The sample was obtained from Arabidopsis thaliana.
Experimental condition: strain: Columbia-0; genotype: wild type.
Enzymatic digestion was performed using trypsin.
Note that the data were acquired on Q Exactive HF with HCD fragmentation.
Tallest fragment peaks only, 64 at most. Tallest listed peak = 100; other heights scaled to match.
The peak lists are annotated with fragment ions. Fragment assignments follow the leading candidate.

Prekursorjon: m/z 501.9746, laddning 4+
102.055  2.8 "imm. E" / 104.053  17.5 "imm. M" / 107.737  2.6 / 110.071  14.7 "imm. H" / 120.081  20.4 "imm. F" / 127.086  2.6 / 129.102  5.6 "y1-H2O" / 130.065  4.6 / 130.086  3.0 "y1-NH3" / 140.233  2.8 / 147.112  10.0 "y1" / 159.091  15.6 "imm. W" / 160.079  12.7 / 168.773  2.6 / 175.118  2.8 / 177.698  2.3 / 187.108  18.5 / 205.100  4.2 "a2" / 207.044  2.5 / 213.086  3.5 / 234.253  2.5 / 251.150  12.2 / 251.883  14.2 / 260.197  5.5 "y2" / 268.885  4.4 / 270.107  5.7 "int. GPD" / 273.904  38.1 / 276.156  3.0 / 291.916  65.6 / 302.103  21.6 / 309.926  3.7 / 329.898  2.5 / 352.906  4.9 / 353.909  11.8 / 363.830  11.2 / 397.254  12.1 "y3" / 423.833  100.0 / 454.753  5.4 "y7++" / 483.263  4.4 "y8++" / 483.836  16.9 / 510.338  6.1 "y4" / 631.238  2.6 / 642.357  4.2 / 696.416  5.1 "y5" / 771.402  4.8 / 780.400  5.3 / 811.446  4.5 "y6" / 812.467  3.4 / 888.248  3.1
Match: MTSM(ox)HC(cam)FEGPDWLHLK
Conf.: 65%
Competing matches: M(ox)TSMHC(cam)FEGPDWLHLK - 35%